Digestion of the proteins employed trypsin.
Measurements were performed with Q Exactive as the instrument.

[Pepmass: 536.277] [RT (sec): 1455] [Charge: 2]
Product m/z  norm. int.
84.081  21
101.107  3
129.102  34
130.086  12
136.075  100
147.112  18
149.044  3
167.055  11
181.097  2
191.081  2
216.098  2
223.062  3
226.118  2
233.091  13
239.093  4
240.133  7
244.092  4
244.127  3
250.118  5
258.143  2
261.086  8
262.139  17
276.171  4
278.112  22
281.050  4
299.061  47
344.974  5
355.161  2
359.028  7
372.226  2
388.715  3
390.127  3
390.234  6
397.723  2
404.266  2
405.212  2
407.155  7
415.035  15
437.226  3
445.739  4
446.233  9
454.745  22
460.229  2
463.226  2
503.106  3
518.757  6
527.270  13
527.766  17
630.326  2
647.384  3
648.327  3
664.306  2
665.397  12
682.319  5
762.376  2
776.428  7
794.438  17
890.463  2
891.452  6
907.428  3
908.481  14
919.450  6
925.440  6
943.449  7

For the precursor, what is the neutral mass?
Take the m/z, subtract 1.00728, multiply what remains by 2, and you get 1070.539 Da.

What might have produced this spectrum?
YNEKFKDK
Confidence in the match: 0.99

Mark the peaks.
y1	147.112
y2	262.139
y3	390.234
y5	665.397
y6	794.438
y6++	397.723
y7	908.481
y7++	454.745
b2	278.112
b3	407.155
b5	682.319
b7	925.440
b7++	463.226
y1-H2O	129.102
y1-NH3	130.086
y2-H2O	244.127
y3-H2O	372.226
y5-H2O	647.384
y6-H2O	776.428
y6-H2O++	388.715
y7-H2O	890.463
y7-NH3	891.452
y7-H2O++	445.739
y7-NH3++	446.233
b2-NH3	261.086
b3-NH3	390.127
b5-H2O	664.306
b7-H2O	907.428
a2	250.118
prec-H2O++	527.270
prec-NH3++	527.766
int. NE-CO	216.098
int. EK-H2O	240.133
int. NE	244.092
int. EK	258.143
int. KF	276.171
int. KFK	404.266
int. EKF	405.212
imm K-NH3	84.081
imm K	101.107
imm Y	136.075

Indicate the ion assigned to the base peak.
Peak m/z 136.075 -> imm Y: the immonium ion of tyrosine.

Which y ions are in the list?
y1, y2, y3, y5, y6 and y7.

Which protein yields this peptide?
Immunoglobulin heavy variable 1-62-2 (Ighv1-62-2, A0A0A6YXZ4, Mus musculus), residues 79 to 86 (other genes whose proteins hold it: 6).